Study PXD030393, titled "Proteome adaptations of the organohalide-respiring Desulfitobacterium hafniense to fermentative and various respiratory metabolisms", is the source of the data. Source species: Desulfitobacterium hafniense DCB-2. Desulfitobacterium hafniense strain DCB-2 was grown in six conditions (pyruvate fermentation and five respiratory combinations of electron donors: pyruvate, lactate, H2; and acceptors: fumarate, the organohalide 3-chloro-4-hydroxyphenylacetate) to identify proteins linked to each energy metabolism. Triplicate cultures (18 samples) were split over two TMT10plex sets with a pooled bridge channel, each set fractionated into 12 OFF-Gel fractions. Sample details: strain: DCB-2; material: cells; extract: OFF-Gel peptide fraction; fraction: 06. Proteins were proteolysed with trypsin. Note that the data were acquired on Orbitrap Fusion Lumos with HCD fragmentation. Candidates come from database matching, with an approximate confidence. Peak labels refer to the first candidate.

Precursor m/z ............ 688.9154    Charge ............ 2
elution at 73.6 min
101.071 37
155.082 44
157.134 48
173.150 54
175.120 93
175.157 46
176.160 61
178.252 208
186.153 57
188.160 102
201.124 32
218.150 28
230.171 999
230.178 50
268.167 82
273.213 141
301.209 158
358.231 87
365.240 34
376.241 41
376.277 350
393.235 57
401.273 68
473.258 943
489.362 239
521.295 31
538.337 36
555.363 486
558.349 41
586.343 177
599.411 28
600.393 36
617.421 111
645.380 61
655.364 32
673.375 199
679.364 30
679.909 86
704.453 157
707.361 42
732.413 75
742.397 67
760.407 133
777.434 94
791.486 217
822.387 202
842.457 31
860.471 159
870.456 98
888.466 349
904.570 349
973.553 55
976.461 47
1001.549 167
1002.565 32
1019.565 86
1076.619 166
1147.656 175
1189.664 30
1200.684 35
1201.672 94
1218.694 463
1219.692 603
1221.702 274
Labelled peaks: [(101.071, "Imm-Q"), (201.124, "internal-LS"), (230.171, "tag ion"), (273.213, "a1+"), (301.209, "b1+"), (358.231, "b2+"), (376.277, "y1+"), (473.258, "b3+"), (489.362, "y2+"), (558.349, "a4+"), (586.343, "b4+"), (599.411, "y3-H2O+"), (600.393, "y3-NH3+"), (617.421, "y3+"), (645.380, "a5+"), (655.364, "b5-H2O+"), (673.375, "b5+"), (679.909, "precursor-H2O++"), (704.453, "y4+"), (732.413, "a6+"), (742.397, "b6-H2O+"), (760.407, "b6+"), (791.486, "y5+"), (860.471, "a7+"), (870.456, "b7-H2O+"), (888.466, "b7+"), (904.570, "y6+"), (973.553, "a8+"), (1001.549, "b8+"), (1002.565, "y7-NH3+"), (1076.619, "y8+")]
Call: (tmt)-AGDLSSQLK(tmt) - 99%
Mods: a TMT 6/10/11-plex tag on the N-terminus and a TMT 6/10/11-plex tag on K9 | Elemental formula: C54[13C]8H107N13[15N]2O19 | Theoretical neutral mass: 1375.8077 Da | Cleavages seen: 8 of 8 | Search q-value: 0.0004 | From protein: PDZ domain-containing protein (Dhaf_3382, B8G2Q0) | Protein's organism: Desulfitobacterium hafniense | Measured neutral mass: 1375.816 Da | Order not fixed by the main ion series: none